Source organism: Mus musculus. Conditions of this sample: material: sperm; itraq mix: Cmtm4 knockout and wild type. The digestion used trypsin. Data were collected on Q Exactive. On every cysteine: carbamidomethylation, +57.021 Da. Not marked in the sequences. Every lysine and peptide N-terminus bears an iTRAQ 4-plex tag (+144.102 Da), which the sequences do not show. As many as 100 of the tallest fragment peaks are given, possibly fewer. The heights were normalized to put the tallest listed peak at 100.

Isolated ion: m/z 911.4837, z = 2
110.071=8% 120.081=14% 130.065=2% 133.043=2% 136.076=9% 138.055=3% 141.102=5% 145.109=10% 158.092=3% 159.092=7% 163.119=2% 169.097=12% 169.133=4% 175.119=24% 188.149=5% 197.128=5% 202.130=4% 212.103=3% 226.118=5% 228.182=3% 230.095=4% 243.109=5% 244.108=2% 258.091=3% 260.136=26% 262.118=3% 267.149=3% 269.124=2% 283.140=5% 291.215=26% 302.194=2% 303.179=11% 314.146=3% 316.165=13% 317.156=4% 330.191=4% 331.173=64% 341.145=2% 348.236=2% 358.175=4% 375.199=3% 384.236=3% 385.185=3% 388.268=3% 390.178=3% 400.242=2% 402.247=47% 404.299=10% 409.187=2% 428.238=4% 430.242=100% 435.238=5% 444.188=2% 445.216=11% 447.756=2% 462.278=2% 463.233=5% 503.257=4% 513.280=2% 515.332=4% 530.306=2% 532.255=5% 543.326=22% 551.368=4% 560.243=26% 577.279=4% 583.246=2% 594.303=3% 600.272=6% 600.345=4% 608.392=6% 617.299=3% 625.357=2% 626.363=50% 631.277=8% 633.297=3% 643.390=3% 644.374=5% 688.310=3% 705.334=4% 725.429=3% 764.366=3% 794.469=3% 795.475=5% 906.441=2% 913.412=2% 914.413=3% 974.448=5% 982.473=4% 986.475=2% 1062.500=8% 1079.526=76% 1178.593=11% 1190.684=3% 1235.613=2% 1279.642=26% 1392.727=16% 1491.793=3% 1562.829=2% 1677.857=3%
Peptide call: DAVITVPAFFNQAER
How sure: 99%
Calculated monoisotopic mass: 1820.9543 Da
Error: -0.8 ppm
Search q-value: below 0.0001
Organism: Mus musculus
Peak assignments:
120.081 → imm F
141.102 → int(PA-CO)
145.109 → cleaved tag
158.092 → y1-NH3
169.097 → int(PA)
169.133 → int(VP-CO)
175.119 → y1
197.128 → int(VP)
243.109 → int(NQ)
260.136 → b1
262.118 → int(FN)
303.179 → a2
314.146 → int(NQA)
316.165 → int(PAF)
331.173 → b2
358.175 → y3-NH3
375.199 → y3
390.178 → int(FNQ)
402.247 → a3
409.187 → int(FFN)
430.242 → b3
463.233 → int(PAFF)
503.257 → y4
515.332 → a4
543.326 → b4
577.279 → int(PAFFN)
600.272 → y5-NH3
617.299 → y5
626.363 → b5-H2O
644.374 → b5
705.334 → int(PAFFNQ)
725.429 → b6-H2O
764.366 → y6
982.473 → y8
1062.500 → y9-NH3
1079.526 → y9
1178.593 → y10
1279.642 → y11
1392.727 → y12
1491.793 → y13
1562.829 → y14